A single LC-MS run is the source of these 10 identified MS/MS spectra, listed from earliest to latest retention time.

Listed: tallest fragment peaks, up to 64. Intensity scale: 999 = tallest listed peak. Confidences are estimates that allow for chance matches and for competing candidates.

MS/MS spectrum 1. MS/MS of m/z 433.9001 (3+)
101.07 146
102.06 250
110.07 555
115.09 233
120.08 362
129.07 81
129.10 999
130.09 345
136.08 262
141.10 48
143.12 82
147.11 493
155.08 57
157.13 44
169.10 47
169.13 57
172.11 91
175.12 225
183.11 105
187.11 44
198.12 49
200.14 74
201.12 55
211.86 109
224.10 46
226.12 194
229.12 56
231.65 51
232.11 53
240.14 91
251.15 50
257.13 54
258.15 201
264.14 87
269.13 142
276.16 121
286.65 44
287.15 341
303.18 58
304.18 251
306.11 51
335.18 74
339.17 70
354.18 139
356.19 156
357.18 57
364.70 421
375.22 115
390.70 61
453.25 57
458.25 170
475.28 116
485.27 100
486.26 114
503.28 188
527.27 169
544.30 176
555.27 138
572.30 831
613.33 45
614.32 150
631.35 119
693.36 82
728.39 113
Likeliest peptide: FRPGNPQQVEK - near certain, 99%
Cleavages seen: 8 of 10 | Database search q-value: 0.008 | Residues the ladder does not order: F1-R2, P3-G4
Annotated peaks:
101.07,immonium Q
102.06,immonium E
120.08,immonium F
129.10,y1-H2O
130.09,y1-NH3
147.11,y1
155.08,int PG
198.12,int PQ-CO
201.12,int VE-CO
226.12,int PQ
229.12,int VE
257.13,int QQ
258.15,y2-H2O
269.13,int PGN
276.16,y2
286.65,b5++
287.15,b2-NH3
304.18,b2
335.18,b6++
339.17,int QVE-H2O
354.18,int PQQ
356.19,y6-NH3++
357.18,int QVE
364.70,y6++
375.22,y3
390.70,b7-NH3++
453.25,int PQQV
458.25,b4
485.27,y4-H2O
486.26,y4-NH3
503.28,y4
544.30,a5
555.27,b5-NH3
572.30,b5
613.33,y5-H2O
614.32,y5-NH3
631.35,y5
728.39,y6

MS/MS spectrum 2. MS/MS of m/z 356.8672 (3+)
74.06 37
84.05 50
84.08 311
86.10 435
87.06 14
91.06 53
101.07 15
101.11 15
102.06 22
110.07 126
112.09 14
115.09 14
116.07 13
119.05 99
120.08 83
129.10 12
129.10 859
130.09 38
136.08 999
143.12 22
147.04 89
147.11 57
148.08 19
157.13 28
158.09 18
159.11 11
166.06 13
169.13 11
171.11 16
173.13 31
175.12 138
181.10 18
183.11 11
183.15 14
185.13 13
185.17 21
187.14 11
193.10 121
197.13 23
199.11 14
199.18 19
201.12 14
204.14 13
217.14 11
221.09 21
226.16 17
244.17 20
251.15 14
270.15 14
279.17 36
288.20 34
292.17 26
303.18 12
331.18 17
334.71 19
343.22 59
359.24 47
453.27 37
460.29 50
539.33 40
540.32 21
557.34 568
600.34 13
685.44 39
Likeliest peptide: YGYKPTAIR - near certain, 99%
Cleavages seen: 8 of 8 | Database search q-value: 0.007 | Residues the ladder does not order: none
Annotated peaks:
74.06,immonium T
84.08,immonium K-NH3
86.10,immonium L/I
101.11,immonium K
112.09,immonium R-NH3
136.08,immonium Y
157.13,int AI-CO
158.09,y1-NH3
171.11,int PT-CO
175.12,y1
181.10,int PT-H2O
185.13,int AI
193.10,a2
199.11,int PT
221.09,b2
226.16,int KP
270.15,int PTA
279.17,y5++
288.20,y2
292.17,int YK
334.71,y6-NH3++
343.22,y6++
359.24,y3
453.27,y8++
460.29,y4
539.33,y5-H2O
540.32,y5-NH3
557.34,y5
685.44,y6

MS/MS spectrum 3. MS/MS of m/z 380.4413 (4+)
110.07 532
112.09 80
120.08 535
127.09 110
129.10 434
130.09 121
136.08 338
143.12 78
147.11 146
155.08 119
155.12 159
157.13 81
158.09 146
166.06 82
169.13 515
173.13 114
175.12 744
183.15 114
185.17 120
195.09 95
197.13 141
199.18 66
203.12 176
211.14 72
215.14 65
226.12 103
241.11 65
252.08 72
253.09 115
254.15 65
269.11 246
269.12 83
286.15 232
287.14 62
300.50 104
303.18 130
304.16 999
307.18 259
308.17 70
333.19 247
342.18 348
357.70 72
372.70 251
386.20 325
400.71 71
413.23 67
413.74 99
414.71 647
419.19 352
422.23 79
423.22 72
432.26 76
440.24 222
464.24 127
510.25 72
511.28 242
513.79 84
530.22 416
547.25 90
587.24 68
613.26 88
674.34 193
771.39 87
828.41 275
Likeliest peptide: VMHDKFLTQDER - very likely, 90%
Cleavages seen: 4 of 11 | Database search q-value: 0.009 | Residues the ladder does not order: V1-T8
Annotated peaks:
110.07,immonium H
112.09,immonium R-NH3
120.08,immonium F
158.09,y1-NH3
175.12,y1
203.12,a2
286.15,y2-H2O
287.14,y2-NH3
304.16,y2
419.19,y3
530.22,y4-NH3
547.25,y4

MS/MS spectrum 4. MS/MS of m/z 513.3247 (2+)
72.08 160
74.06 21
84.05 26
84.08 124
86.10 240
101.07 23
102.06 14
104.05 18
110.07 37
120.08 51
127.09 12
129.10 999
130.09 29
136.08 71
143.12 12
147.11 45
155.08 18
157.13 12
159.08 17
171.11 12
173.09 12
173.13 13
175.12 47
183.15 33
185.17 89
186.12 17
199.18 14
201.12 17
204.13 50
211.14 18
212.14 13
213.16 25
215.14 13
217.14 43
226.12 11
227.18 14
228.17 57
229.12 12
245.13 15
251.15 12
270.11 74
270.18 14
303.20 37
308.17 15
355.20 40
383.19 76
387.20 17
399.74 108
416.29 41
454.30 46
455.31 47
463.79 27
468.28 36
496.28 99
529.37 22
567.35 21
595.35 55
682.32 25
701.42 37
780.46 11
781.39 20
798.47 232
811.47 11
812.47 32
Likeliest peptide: VKPGDILVGK - near certain, 99%
Cleavages seen: 8 of 9 | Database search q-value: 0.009 | Residues the ladder does not order: G4-D5
Annotated peaks:
72.08,immonium V
84.08,immonium K-NH3
86.10,immonium L/I
129.10,y1-H2O
130.09,y1-NH3
147.11,y1
186.12,y2-H2O
204.13,y2
211.14,b2-NH3
228.17,b2
270.11,int PGD
270.18,int LVG
303.20,y3
383.19,int PGDI
399.74,y8++
416.29,y4
463.79,y9++
496.28,int PGDIL
529.37,y5
595.35,int PGDILV
701.42,y7
780.46,y8-H2O
798.47,y8

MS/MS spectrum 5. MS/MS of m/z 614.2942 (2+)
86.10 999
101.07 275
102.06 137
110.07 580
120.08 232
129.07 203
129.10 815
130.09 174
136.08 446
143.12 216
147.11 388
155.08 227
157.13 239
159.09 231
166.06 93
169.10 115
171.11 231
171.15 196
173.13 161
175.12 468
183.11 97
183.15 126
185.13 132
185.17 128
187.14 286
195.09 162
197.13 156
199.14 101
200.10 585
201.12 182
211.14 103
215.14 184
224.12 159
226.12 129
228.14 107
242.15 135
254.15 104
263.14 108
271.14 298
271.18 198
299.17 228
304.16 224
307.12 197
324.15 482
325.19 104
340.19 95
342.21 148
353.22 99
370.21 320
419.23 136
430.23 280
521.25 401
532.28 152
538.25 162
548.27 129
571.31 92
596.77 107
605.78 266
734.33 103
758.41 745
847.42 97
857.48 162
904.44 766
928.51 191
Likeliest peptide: WHGLSDVEER - very likely, 95%
Cleavages seen: 7 of 9 | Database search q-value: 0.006 | Residues the ladder does not order: S5-D6, V7-E8
Annotated peaks:
86.10,immonium L/I
102.06,immonium E
110.07,immonium H
159.09,immonium W
175.12,y1
304.16,y2
324.15,b2
521.25,y9++
532.28,y4
605.78,parent-NH3++
734.33,y6
847.42,y7
904.44,y8

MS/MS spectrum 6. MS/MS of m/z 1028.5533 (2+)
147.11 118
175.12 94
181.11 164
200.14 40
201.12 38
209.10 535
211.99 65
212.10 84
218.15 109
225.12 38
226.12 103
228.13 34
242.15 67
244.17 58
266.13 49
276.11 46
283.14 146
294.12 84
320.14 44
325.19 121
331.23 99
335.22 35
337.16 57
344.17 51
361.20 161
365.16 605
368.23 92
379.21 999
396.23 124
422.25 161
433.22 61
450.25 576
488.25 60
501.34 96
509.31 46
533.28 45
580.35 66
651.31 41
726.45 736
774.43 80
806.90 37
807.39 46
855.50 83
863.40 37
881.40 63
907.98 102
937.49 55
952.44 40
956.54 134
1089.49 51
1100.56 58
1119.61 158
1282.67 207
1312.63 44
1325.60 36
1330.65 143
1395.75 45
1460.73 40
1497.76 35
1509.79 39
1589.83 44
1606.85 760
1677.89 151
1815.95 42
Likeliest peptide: LQHAPNIYYTEPQGLLAK - near certain, 99%
Cleavages seen: 15 of 17 | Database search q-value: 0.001 | Residues the ladder does not order: L1-Q2, P12-Q13
Annotated peaks:
147.11,y1
181.11,int HA-CO
200.14,y2-H2O
201.12,y2-NH3
209.10,int HA
212.10,int PN
218.15,y2
225.12,b2-NH3
226.12,int PQ
228.13,int NI
242.15,b2
266.13,int QH
283.14,int APN
325.19,int PNI
331.23,y3
337.16,int QHA
361.20,b3-H2O
379.21,b3
396.23,int APNI
422.25,a4
433.22,b4-NH3
450.25,b4
488.25,int PNIY
501.34,y5
509.31,int PQGLL
580.35,int PQGLLA
651.31,int PNIYY
726.45,y7
774.43,b7
806.90,b14++
807.39,b14++ 13C
855.50,y8
907.98,y16++
937.49,b8
956.54,y9
1100.56,b9
1119.61,y10
1282.67,y11
1312.63,b11-H2O
1330.65,b11
1395.75,y12
1509.79,y13
1589.83,y14-NH3
1606.85,y14
1677.89,y15

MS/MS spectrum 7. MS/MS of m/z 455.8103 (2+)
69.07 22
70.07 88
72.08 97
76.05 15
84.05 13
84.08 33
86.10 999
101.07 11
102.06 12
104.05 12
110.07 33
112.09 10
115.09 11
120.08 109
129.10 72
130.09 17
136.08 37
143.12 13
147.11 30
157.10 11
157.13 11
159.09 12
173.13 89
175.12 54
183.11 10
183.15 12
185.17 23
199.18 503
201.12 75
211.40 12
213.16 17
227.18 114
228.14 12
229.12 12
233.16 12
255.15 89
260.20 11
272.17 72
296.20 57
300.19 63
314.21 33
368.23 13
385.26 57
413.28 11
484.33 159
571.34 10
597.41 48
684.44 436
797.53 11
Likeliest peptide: LISIVLPR - near certain, 98%
Cleavages seen: 7 of 7 | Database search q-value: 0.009 | Residues the ladder does not order: none
Annotated peaks:
70.07,immonium P
72.08,immonium V
86.10,immonium L/I
112.09,immonium R-NH3
173.13,int IS-CO
175.12,y1
183.11,int IS-H2O
185.17,int IV-CO
199.18,a2
201.12,int IS
213.16,int IV
227.18,b2
255.15,y2-NH3
272.17,y2
296.20,b3-H2O
300.19,int SIV
314.21,b3
368.23,y3-NH3
385.26,y3
413.28,int ISIV
484.33,y4
597.41,y5
684.44,y6
797.53,y7

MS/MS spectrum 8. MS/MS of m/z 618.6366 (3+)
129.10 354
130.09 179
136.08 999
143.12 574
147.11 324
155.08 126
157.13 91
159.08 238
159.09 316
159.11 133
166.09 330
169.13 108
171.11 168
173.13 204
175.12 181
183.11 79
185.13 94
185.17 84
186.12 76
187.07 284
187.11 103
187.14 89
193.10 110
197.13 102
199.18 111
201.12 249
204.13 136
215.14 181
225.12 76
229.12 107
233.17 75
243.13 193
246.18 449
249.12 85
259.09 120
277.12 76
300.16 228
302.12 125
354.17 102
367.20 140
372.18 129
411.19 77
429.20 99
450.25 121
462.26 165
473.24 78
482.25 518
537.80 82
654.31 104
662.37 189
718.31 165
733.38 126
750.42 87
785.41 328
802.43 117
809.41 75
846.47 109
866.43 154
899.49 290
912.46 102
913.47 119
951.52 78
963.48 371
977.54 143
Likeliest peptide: DALEELGYPGM(+15.99)TVTDVK - near certain, 99%
Cleavages seen: 10 of 16 | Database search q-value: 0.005 | Residues the ladder does not order: D1-A2, E5-Y8, T12-V13, T14-D15
Annotated peaks:
129.10,y1-H2O
130.09,y1-NH3
136.08,immonium Y
147.11,y1
159.08,a2
187.07,b2
246.18,y2
300.16,b3
302.12,int PGM(+15.99)
354.17,int LEE-H2O
372.18,int LEE
411.19,b4-H2O
429.20,b4
450.25,y9-CH4SO++
462.26,y4
473.24,y9-H2O++
482.25,y9++
662.37,y6
802.43,y8-CH4SO
809.41,y7
866.43,y8
899.49,y9-CH4SO
963.48,y9

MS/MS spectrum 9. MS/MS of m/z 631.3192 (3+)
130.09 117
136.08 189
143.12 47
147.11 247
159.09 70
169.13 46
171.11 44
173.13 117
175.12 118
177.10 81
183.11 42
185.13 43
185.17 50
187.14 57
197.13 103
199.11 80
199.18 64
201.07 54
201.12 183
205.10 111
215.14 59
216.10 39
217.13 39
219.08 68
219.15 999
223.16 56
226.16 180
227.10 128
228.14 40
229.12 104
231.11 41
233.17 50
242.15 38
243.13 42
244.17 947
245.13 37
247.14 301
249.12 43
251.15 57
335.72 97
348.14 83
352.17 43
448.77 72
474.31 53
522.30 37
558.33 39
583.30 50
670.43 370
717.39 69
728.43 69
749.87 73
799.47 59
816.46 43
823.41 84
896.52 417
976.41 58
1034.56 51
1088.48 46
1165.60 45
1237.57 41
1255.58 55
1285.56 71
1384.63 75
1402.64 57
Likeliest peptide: FVFGFEADNHGINTVPK - very likely, 90%
Cleavages seen: 7 of 16 | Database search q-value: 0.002 | Residues the ladder does not order: F1-V2, G4-E6, A7-H10, G11-I12, N13-V15
Annotated peaks:
130.09,y1-NH3
143.12,int GI-CO
147.11,y1
169.13,int VP-CO
171.11,int GI
173.13,int TV-CO
177.10,int FG-CO
183.11,int TV-H2O
197.13,int VP
201.12,int TV
205.10,int FG
216.10,int NT
219.15,a2
226.16,y2-H2O
228.14,int IN
244.17,y2
247.14,b2
352.17,int FGF
558.33,y5
583.30,y11++
728.43,y7
749.87,y14++
823.41,y15++
1165.60,y11

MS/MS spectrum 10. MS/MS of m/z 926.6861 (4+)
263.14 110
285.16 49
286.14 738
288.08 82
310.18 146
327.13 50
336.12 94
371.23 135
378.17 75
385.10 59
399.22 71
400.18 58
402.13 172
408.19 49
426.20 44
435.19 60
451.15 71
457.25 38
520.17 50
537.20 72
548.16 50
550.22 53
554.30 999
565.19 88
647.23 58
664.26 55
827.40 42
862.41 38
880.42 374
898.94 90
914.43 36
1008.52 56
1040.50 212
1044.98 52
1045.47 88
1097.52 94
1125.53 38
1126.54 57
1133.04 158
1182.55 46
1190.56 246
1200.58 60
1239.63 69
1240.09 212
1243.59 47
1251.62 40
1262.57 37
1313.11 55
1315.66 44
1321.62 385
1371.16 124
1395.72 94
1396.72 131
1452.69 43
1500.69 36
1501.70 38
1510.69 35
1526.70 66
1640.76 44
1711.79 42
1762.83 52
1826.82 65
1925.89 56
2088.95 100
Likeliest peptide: DLGINDGDYVYVDANPADRPYEGWKPNDPFYK - near certain, 99%
Cleavages seen: 17 of 31 | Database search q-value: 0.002 | Residues the ladder does not order: D1-G3, N5-D8, P16-D18, R19-E22, G23-W24, P26-D28, Y31-K32
Annotated peaks:
263.14,int YV
285.16,int GIN
286.14,b3
288.08,int DGD
310.18,y2
327.13,int PND
336.12,int GDY
371.23,a4
378.17,int DYV
399.22,b4
400.18,int GIND
402.13,int NDGD
408.19,int PFY
426.20,int YVY
435.19,int GDYV
451.15,int DGDY
457.25,y3
554.30,y4
862.41,y7-H2O
880.42,y7
898.94,y14++
1008.52,y8
1040.50,y17++
1097.52,y18++
1133.04,y19++
1190.56,y20++
1240.09,y21++
1251.62,y10
1313.11,y22-NH3++
1321.62,y22++
1371.16,y23++
1452.69,y24++
1501.70,y25-NH3++
1526.70,y12-NH3

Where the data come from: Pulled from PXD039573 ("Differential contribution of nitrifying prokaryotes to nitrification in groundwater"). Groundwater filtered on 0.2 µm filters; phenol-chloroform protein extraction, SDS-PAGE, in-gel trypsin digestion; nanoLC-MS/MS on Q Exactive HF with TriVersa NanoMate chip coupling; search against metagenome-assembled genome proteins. The sample: material: groundwater filter biomass (0.2 µm); setting: karstic carbonate rock aquifer groundwater; extract: phenol-chloroform protein extract, in-gel tryptic digest. Digest: trypsin. The instrument was Q Exactive HF, and the fragmentation method was HCD.